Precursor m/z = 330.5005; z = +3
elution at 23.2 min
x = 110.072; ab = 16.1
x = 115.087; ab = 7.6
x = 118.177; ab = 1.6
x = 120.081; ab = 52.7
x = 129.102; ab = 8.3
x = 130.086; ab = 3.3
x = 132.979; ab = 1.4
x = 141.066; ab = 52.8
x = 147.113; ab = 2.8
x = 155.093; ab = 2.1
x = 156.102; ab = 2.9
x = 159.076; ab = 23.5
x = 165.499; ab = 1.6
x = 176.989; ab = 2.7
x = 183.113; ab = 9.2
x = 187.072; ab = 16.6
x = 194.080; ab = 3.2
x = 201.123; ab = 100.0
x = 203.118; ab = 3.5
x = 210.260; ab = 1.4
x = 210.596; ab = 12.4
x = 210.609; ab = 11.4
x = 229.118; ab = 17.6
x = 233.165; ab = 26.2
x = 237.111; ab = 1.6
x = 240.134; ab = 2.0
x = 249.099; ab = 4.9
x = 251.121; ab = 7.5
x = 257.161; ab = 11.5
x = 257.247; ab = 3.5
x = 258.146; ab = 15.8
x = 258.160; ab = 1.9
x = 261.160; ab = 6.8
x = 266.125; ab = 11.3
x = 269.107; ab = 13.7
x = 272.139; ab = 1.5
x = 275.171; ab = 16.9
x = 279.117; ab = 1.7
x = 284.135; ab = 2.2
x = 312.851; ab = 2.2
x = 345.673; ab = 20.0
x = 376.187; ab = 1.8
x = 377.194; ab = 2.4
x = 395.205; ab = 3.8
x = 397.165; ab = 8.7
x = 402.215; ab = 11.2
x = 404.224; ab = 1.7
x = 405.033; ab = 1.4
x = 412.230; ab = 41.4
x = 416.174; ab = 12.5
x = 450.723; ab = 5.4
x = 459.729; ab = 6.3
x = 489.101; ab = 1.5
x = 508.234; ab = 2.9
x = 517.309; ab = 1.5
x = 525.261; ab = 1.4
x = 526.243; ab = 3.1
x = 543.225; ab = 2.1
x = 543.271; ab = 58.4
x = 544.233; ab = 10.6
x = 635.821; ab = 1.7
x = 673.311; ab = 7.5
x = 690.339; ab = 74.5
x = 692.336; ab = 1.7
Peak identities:
m/z 201.123: int(DL-CO)
m/z 690.339: y5
m/z 543.271: y4
m/z 120.081: F immonium
m/z 412.230: y3
m/z 233.165: int(LF-CO)
m/z 159.076: a2
m/z 345.673: y5++
m/z 229.118: int(DL)
m/z 275.171: y2
m/z 187.072: b2
m/z 110.072: H immonium
m/z 258.146: y2-NH3
m/z 269.107: int(MH)
m/z 416.174: int(FMH)
m/z 257.161: y2-H2O
m/z 266.125: int(HQ)
m/z 402.215: y6++
m/z 544.233: int(FMHQ)
m/z 397.165: int(MHQ)
m/z 129.102: y1-H2O
m/z 251.121: int(FM-CO)
m/z 673.311: y5-NH3
m/z 261.160: int(LF)
m/z 459.729: y7++
m/z 450.723: y7-H2O++
m/z 395.205: y3-NH3
m/z 130.086: y1-NH3
m/z 526.243: y4-NH3
m/z 147.113: y1
m/z 376.187: int(DLF)
m/z 279.117: int(FM)
m/z 272.139: y4++
m/z 525.261: y4-H2O
Peptide call: ADLFMHQK
Probability correct: 99%
Modified residues: none
Error: -0.4 ppm
Explained intensity: 81%
Cleavages seen: 7 of 7
Organism: Homo sapiens

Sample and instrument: This sample is of Homo sapiens origin. The sample: strain: U2OS; material: cells; method: Q Exactive HF; fraction: F2. Cleavage enzyme: trypsin. Fragmentation technique: HCD.